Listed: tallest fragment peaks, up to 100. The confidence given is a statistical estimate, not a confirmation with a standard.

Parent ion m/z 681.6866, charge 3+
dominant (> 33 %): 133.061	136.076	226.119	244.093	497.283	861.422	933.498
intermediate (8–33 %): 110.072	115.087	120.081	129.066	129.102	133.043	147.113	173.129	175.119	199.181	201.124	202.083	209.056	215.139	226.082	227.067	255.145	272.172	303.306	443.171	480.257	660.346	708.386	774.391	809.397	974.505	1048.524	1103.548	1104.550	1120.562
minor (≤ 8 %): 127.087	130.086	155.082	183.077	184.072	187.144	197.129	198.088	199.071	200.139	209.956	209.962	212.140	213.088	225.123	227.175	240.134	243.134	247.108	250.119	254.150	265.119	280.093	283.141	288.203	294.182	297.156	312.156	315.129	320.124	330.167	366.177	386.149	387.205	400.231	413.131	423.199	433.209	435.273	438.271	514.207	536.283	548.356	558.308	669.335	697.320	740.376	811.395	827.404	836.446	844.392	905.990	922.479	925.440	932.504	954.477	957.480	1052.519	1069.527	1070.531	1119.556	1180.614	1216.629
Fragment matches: 133.043 is imm(C(cam)) | 136.076 is imm(Y) | 175.119 is y1 | 199.181 is a2 | 227.175 is b2 | 255.145 is y2-NH3 | 272.172 is y2 | 283.141 is int(GPQ) | 297.156 is int(PQA) | 312.156 is int(SIE-H2O) | 330.167 is int(SIE) | 387.205 is b3 | 400.231 is y3 | 443.171 is int(C(+57.02)GPQ) | 480.257 is y4-NH3 | 497.283 is y4 | 660.346 is y5 | 669.335 is b6 | 740.376 is b7 | 774.391 is y6 | 809.397 is b8-H2O | 827.404 is b8 | 844.392 is y7-NH3 | 861.422 is y7 | 922.479 is b9-H2O | 957.480 is y8-NH3 | 974.505 is y8 | 1069.527 is b10 | 1070.531 is b10 isotope | 1103.548 is y9 | 1104.550 is y9 isotope | 1216.629 is y10
Putative IDs:
1. LLC(+57.02)GPQASIEISNYPQPR [0.99]
Theoretical neutral mass: 2042.0255 Da | Error: +6.1 ppm | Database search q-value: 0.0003 | Neutral mass: 2042.038 Da
Probably mixed in: DQADPQC(+57.02)LFLR (2+), giving 244.093 is b2 | 288.203 is y2 | 315.129 is b3 | 435.273 is y3 | 548.356 is y4 | 708.386 is y5 | 836.446 is y6 | 933.498 is y7 | 1048.524 is y8 | 1119.556 is y9

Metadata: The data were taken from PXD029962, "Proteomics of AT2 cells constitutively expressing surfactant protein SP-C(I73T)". Sample source (organism): Mus musculus. Recorded for this sample: strain: C57BL/6J; material: isolated lung alveolar type 2 cells; genotype: wild type (WT/CreERT). The peptides result from digestion with trypsin. The mass spectrometer used was Q Exactive HF, with HCD as the fragmentation method.